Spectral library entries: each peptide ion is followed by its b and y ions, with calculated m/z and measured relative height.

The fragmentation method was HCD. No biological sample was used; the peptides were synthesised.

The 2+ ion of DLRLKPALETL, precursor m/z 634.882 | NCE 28
577.369 / 1000 [y10²⁺]
626.398 / 990 [b5]
518.811 / 980 [b9²⁺]
569.335 / 900 [b10²⁺]
233.150 / 500 [y2]
454.290 / 350 [b8²⁺]
643.366 / 310 [y6]
907.572 / 310 [b8]
1036.615 / 290 [b9]
794.488 / 200 [b7]
132.102 / 160 [y1]
385.219 / 120 [b3]
498.303 / 120 [b4]
362.192 / 80 [y3]
397.748 / 70 [b7²⁺]
520.827 / 50 [y9²⁺]
229.118 / 30 [b2]
475.276 / 30 [y4]
723.451 / 20 [b6]
771.461 / 20 [y7]
884.545 / 20 [y8]
1040.646 / 20 [y9]
362.229 / 10 [b6²⁺]

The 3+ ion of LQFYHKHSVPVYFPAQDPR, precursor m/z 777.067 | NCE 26
272.172 / 1000 [y2]
1029.515 / 422 [b17²⁺]
683.347 / 406 [y6]
570.801 / 219 [b9²⁺]
595.304 / 219 [y10²⁺]
823.928 / 219 [b13²⁺]
1189.600 / 219 [y10]
993.479 / 188 [y8]
1140.595 / 188 [b9]
830.416 / 141 [y7]
242.150 / 125 [b2]
668.862 / 109 [b11²⁺]
750.393 / 109 [b12²⁺]
342.177 / 47 [y6²⁺]
1044.526 / 47 [y17²⁺]
389.218 / 31 [b3]
415.711 / 31 [y7²⁺]
619.327 / 31 [b10²⁺]
689.341 / 31 [b5]
817.436 / 31 [b6]
889.460 / 31 [y15²⁺]
970.992 / 31 [y16²⁺]
972.002 / 31 [b16²⁺]
1092.547 / 31 [y9]
175.119 / 16 [y1]
521.267 / 16 [b8²⁺]
1041.526 / 16 [b8]
1336.716 / 16 [b11]
1646.848 / 16 [b13]

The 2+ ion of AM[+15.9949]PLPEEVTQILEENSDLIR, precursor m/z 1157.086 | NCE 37
219.080 / 1000 [b2]
1884.955 / 710 [y16]
1088.558 / 660 [y9]
1430.749 / 550 [y12]
401.287 / 460 [y3]
1201.642 / 430 [y10]
975.474 / 320 [y8]
175.119 / 270 [y1]
846.432 / 260 [y7]
717.389 / 230 [y6]
1529.817 / 230 [y13]
1329.701 / 210 [y11]
429.217 / 190 [b4]
316.133 / 160 [b3]
1658.859 / 150 [y14]
603.346 / 90 [y5]
665.354 / 80 [y11²⁺]
288.203 / 60 [y2]
516.314 / 40 [y4]
1787.902 / 30 [y15]

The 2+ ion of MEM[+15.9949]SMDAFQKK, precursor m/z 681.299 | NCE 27
551.257 / 1000 [y9²⁺]
261.090 / 770 [b2]
1101.507 / 440 [y9]
615.778 / 360 [y10²⁺]
621.372 / 280 [y5]
736.399 / 240 [y6]
954.471 / 200 [y8]
147.113 / 170 [y1]
275.208 / 150 [y2]
550.335 / 140 [y4]
741.225 / 120 [b6]
403.266 / 110 [y3]
1230.549 / 90 [y10]
867.439 / 80 [y7]
408.126 / 60 [b3]
812.262 / 60 [b7]
1087.389 / 50 [b9]
495.158 / 40 [b4]
959.331 / 40 [b8]
1215.484 / 20 [b10]
626.198 / 10 [b5]

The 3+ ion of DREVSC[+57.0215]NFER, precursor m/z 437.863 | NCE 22
565.273 / 1000 [y4]
500.246 / 930 [b4]
451.230 / 790 [y3]
587.278 / 590 [b5]
304.162 / 460 [y2]
401.178 / 420 [b3]
294.143 / 360 [b5²⁺]
725.304 / 280 [y5]
363.155 / 240 [y5²⁺]
747.309 / 220 [b6]
175.119 / 180 [y1]
861.352 / 170 [b7]
812.336 / 120 [y6]
406.671 / 110 [y6²⁺]
226.119 / 100 [y3²⁺]
283.140 / 60 [y4²⁺]
504.714 / 60 [b8²⁺]
272.135 / 40 [b2]
374.158 / 40 [b6²⁺]
431.180 / 40 [b7²⁺]
250.627 / 30 [b4²⁺]

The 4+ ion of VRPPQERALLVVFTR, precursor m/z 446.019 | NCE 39
423.235 / 1000 [y3]
524.307 / 747 [b9²⁺]
522.303 / 736 [y4]
580.849 / 736 [b10²⁺]
175.119 / 678 [y1]
432.246 / 345 [b7²⁺]
256.177 / 333 [b2]
467.764 / 299 [b8²⁺]
276.167 / 264 [y2]
630.383 / 195 [b11²⁺]
621.372 / 126 [y5]
707.383 / 69 [b6]

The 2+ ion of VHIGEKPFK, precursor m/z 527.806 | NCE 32
237.135 / 1000 [b2]
818.477 / 580 [y7]
478.272 / 550 [y8²⁺]
705.393 / 400 [y6]
391.234 / 370 [y3]
350.219 / 220 [b3]
147.113 / 120 [y1]
519.329 / 100 [y4]
454.753 / 80 [b8²⁺]
294.181 / 50 [y2]
908.499 / 40 [b8]
536.283 / 30 [b5]
664.378 / 30 [b6]
648.372 / 20 [y5]
955.536 / 20 [y8]
407.240 / 10 [b4]

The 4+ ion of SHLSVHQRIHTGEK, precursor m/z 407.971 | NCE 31
225.098 / 1000 [b2]
553.297 / 380 [y9²⁺]
646.347 / 380 [y11²⁺]
147.113 / 360 [y1]
484.767 / 320 [y8²⁺]
468.928 / 270 [y12³⁺]
338.182 / 260 [b3]
434.225 / 210 [y4]
333.177 / 190 [y3]
369.200 / 190 [y9³⁺]
431.234 / 190 [y11³⁺]
399.220 / 140 [b10³⁺]
602.831 / 130 [y10²⁺]
167.092 / 120 [y3²⁺]
425.214 / 120 [b4]
494.924 / 120 [b13³⁺]
451.909 / 90 [b12³⁺]
571.283 / 80 [y5]
402.223 / 70 [y10³⁺]
598.326 / 70 [b10²⁺]
420.738 / 60 [y7²⁺]
514.615 / 60 [y13³⁺]
395.204 / 50 [b7²⁺]
432.902 / 40 [b11³⁺]
524.283 / 40 [b5]
684.367 / 40 [y6]
217.616 / 30 [y4²⁺]
276.155 / 30 [y2]
315.839 / 30 [b8³⁺]
331.174 / 30 [b6²⁺]
968.527 / 30 [y8]
661.342 / 20 [b6]